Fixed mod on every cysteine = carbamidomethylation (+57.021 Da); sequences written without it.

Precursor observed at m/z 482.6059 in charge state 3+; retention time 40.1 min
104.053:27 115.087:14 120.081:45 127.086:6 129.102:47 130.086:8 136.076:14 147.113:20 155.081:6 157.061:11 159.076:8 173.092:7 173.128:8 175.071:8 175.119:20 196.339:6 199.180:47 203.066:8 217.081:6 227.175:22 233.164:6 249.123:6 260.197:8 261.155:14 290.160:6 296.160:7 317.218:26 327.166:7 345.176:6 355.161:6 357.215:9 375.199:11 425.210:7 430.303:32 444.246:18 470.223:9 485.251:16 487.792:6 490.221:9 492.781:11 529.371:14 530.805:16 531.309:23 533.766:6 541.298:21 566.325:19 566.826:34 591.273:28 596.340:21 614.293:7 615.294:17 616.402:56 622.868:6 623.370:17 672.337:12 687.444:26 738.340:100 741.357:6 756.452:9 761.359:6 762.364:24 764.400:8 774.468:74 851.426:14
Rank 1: VKTDPMSASVIGIK - confident
Modifications: none
Theoretical neutral mass: 1444.7960 Da
Bonds covered: 10 of 13
Protein match: ATP-dependent 6-phosphofructokinase (SMACR_01314, A0A8S8ZWE2)
Residues: 763-776
Order taken from the database: V1-D4
Peak annotations: y(1)+ (147.113) | y(2)+ (260.197) | y(3)+ (317.218) | y(4)+ (430.303) | y(5)+ (529.371) | y(6)+ (616.402) | y(7)+ (687.444) | y(8)+ (774.468) | b(4)+ (444.246) | b(5)+ (541.298) | b(6)+ (672.337) | y(1)-H2O+ (129.102) | y(1)-NH3+ (130.086) | y(10)-H2O++ (492.781) | b(7)-H2O+ (741.357) | int(KTD-H2O) (327.166) | int(KTD) (345.176) | int(SVIG) (357.215) | imm. M (104.053)

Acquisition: This one is from Sordaria macrospora. Experimental condition: strain: R19027 (wild type); genotype: wild type; genome: PRJNA391581; material: mycelium; time: 7 days; medium: BMM liquid medium; method: trypsin digestion, pH 8. The protease used was trypsin.